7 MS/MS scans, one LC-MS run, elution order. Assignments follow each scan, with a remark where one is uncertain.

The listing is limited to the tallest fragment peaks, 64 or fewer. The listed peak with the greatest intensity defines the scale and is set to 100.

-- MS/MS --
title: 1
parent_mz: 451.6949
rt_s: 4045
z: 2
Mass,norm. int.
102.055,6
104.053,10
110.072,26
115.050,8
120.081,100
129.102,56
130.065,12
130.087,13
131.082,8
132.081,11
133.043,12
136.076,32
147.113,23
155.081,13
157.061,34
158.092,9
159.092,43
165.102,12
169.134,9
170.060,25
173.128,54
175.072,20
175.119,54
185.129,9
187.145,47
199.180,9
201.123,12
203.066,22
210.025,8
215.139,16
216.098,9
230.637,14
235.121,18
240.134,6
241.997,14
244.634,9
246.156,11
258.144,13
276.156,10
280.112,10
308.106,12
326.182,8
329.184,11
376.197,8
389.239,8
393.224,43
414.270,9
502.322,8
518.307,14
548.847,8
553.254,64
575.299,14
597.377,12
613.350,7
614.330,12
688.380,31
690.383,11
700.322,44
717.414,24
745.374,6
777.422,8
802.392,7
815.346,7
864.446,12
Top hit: SDFC[+57.0215]FAR
ID confidence: near certain, 99%
Matched intensity: 32%; Bond coverage: 6 of 6; Observed mass: 901.375 Da; Termini: one end was not made by the enzyme
Fragment annotation: immonium F 120.081, immonium C(cam) 133.043, y1-NH3 158.092, a2 175.072, y1 175.119, b2 203.066, y2 246.156, y3-NH3 376.197, y3 393.224, y4 553.254, y5 700.322, y6 815.346

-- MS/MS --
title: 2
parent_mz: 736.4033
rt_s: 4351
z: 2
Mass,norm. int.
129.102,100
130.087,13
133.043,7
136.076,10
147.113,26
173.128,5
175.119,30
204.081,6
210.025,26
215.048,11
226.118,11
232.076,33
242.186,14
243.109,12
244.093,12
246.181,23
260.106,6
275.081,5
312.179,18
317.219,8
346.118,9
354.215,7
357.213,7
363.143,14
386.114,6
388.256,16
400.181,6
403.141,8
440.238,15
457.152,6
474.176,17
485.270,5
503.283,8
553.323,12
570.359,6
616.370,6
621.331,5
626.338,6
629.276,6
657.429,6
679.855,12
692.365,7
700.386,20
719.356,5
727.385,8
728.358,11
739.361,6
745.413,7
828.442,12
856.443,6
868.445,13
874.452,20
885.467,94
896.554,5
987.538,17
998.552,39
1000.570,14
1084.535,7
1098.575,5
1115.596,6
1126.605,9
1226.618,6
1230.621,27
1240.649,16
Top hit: not identified
Observed mass: 1470.792 Da

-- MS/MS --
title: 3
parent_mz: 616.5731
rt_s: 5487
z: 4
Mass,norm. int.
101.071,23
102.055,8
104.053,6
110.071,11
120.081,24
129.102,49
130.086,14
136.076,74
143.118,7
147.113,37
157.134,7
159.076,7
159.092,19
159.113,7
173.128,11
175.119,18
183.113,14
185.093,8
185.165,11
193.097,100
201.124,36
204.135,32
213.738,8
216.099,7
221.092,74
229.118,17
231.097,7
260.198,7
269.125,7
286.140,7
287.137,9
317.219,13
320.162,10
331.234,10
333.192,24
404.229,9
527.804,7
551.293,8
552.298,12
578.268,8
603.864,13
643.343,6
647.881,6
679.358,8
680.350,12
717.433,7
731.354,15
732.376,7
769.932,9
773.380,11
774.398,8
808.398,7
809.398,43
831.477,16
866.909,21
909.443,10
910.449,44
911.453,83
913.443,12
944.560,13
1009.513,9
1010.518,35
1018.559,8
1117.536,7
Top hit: no peptide assigned
Observed mass: 2462.263 Da

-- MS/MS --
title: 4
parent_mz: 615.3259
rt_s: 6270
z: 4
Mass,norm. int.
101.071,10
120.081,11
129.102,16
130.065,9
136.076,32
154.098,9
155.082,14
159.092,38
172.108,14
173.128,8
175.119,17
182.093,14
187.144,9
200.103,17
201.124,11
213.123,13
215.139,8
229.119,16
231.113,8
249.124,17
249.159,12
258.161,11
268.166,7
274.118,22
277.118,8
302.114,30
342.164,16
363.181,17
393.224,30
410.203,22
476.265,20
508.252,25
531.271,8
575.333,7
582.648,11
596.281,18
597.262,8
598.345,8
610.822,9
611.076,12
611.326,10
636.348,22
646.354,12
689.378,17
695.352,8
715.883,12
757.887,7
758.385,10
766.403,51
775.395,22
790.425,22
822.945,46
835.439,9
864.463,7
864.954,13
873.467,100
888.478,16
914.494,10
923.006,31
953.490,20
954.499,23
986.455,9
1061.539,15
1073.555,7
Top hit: QAIN[+0.9840]WVALENRVPEAQKDAFR with an M+2 precursor
ID confidence: likely, 65%
Alternatives: QAINWVALENRVPEAQKDAFR with an M+3 precursor (long shot, 25%)
Deamidation and a 13C precursor both add about 1 Da.
Observed mass: 2457.274 Da (M+2 peak)
Fragment annotation (best match): a1 101.071, immonium F 120.081, immonium W 159.092, a2 172.108, y1 175.119, b2-H2O 182.093, b2 200.103, y3 393.224, b4-H2O 410.203, y4 508.252, y9²⁺ 531.271, b5-H2O 596.281, b5-NH3 597.262, y5 636.348, b6-H2O 695.352, y12²⁺ 715.883, y7 835.439, y9 1061.539

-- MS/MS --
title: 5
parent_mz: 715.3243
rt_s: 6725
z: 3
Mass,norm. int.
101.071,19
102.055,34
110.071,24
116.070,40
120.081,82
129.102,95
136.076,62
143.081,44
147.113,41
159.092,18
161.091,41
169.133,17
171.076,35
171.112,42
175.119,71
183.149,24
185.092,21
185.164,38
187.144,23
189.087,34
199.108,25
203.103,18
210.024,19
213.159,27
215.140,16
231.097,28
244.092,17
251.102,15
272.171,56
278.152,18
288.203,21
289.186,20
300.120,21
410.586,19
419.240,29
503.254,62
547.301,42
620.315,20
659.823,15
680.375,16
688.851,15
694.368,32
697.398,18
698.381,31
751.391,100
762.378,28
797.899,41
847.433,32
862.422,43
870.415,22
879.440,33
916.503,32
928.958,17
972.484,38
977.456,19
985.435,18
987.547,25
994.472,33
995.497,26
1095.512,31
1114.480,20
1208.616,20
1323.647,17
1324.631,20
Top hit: no reliable match
Observed mass: 2142.951 Da

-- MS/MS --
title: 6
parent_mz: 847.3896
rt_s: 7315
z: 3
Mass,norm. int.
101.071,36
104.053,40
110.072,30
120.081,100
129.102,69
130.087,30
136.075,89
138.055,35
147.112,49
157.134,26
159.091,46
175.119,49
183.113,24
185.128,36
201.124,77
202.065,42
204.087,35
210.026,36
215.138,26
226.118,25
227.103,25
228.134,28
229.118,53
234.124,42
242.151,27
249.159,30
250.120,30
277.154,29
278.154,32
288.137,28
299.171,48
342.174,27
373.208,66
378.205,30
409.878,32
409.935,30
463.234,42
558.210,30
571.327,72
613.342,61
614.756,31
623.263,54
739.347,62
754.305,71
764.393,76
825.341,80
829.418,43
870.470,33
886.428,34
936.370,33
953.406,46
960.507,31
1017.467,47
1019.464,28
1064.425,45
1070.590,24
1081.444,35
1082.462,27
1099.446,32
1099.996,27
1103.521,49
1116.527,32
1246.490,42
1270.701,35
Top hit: GVMLSHFNMVNNLQQAMC[+57.0215]GQMK with an M+2 precursor
ID confidence: very likely, 85%
Alternatives: GVMLSHFNMVNN[+0.9840]LQQAMC[+57.0215]GQMK with an M+1 precursor (long shot, 5%); GVMLSHFNMVN[+0.9840]NLQQAMC[+57.0215]GQMK with an M+1 precursor (long shot, 5%)
Deamidation and a 13C precursor both add about 1 Da.
Matched intensity: 36%; Bond coverage: 12 of 21; Observed mass: 2539.147 Da (M+2 peak)
Fragment annotation (best match): immonium Q 101.071, immonium M 104.053, immonium H 110.072, immonium F 120.081, a2 129.102, y1-NH3 130.087, y1 147.112, y2 278.154, b3 288.137, internal NNL 342.174, y4 463.234, y5 623.263, y6 754.305, y7 825.341, b8 886.428, y8-NH3 936.370, y8 953.406, b9 1017.467, y9-NH3 1064.425, y9 1081.444, b10 1116.527

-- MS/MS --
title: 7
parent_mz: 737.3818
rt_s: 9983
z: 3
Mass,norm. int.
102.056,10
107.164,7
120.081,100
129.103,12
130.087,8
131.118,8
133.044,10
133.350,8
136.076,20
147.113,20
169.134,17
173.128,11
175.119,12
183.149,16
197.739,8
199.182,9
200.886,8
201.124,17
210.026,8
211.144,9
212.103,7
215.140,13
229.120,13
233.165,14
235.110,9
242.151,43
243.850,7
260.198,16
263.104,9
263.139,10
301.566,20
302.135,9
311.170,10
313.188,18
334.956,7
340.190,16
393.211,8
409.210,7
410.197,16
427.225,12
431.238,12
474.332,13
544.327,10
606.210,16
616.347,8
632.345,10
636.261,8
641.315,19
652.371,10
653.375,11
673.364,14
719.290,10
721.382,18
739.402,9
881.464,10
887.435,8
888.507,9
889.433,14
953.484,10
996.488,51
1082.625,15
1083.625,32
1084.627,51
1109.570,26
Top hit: IQAPLESVDFIDDYETILK with an M+1 precursor
ID confidence: near certain, 99%
Matched intensity: 47%; Bond coverage: 11 of 18; Observed mass: 2209.124 Da (M+1 peak)
Fragment annotation: immonium E 102.056, immonium F 120.081, y1-H2O 129.103, y1-NH3 130.087, immonium Y 136.076, y1 147.113, b2 242.151, y2 260.198, internal SVD 302.135, b3 313.188, internal PLE 340.190, b4-NH3 393.211, y4 474.332, internal PLESVD 641.315, b6 652.371, b6 M+1 653.375, b7-H2O 721.382, b7 739.402, y7 881.464, b9 953.484, y8 996.488, y9 1109.570

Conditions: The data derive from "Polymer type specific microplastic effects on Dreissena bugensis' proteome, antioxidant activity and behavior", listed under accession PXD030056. The sample material stems from Dreissena rostriformis bugensis. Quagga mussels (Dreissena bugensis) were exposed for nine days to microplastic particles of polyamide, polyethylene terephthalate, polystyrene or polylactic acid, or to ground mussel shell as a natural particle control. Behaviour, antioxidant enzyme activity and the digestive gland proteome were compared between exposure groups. The sample: material: digestive gland. Digested with trypsin. Acquisition instrument: Q Exactive HF-X.